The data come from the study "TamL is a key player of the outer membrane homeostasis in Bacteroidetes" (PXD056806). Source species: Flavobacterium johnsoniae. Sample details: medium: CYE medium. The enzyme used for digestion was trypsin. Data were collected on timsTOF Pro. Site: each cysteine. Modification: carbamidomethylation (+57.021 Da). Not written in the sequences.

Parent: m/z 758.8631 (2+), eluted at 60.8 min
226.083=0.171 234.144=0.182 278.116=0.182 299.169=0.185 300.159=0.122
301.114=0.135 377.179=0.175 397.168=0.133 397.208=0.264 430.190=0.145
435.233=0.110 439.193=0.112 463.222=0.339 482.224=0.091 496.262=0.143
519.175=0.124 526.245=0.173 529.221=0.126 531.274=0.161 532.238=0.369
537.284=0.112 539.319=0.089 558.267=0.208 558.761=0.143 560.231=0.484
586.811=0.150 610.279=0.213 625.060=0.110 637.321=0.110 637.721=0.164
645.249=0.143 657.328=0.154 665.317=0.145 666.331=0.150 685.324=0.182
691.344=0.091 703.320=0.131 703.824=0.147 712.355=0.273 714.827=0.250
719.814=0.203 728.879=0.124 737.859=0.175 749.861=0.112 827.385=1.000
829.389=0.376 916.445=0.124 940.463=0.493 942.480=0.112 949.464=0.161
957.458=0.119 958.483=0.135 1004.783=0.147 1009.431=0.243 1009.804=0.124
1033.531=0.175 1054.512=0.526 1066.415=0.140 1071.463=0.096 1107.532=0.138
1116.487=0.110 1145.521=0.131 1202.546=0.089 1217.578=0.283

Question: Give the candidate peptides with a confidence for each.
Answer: ADIYNLDSDLYSK (99%)

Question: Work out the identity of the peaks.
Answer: y7 827.385, y9 1054.512, y8 940.463, b4 463.222, y10 1217.578, y6 712.355, y3 397.208, y12-NH3++ 714.827, y2 234.144, y11-NH3++ 657.328, b3 300.159, p-H2O++ 749.861

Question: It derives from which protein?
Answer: Murein L,D-transpeptidase YcbB/YkuD (SAMN05444388_101138, A0A1M5FW66), residues 511 to 523.

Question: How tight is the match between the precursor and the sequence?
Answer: Calculated m/z: 758.8619; error: +1.5 ppm.